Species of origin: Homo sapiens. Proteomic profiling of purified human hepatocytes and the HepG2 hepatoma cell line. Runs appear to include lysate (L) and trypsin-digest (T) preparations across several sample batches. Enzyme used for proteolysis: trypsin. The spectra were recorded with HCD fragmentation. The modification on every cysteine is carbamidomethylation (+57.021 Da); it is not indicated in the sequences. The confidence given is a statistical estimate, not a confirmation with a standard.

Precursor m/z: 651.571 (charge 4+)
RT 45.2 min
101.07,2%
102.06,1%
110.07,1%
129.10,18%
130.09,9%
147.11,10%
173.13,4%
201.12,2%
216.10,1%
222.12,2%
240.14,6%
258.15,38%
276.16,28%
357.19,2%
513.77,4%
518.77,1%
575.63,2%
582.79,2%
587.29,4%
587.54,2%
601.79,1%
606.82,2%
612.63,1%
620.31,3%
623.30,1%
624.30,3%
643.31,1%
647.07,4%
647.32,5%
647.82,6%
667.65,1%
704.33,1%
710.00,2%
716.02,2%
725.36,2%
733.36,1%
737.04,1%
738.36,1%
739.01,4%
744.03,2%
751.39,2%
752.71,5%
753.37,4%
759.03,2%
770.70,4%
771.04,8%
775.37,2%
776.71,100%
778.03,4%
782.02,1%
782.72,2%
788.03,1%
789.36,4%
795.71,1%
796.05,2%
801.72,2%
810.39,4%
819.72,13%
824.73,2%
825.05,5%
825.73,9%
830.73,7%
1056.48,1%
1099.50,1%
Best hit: LSQEEYERQEREHRLSAADEK [very strong]
Modified residues: none
Calculated monoisotopic mass: 2602.2372 Da
Explained intensity: 71%
Protein's organism: Homo sapiens
Residues the ladder does not order: E5-E7, R8-E12, H13-R14, L15-A18
Marked peaks:
776.71  b19+++
258.15  y2-H2O
276.16  y2
129.10  y1-H2O
819.72  b20+++
147.11  y1
130.09  y1-NH3
830.73  y20+++
647.32  precursor-NH3++++
513.77  y9++
789.36  b12++
173.13  a2
647.07  precursor-H2O++++
624.30  b14+++
801.72  y19+++
575.63  y14+++
201.12  b2
101.07  immonium Q
759.03  y18+++
716.02  y17+++
738.36  b18+++
110.07  immonium H
623.30  y20++++
102.06  immonium E
216.10  internal SQ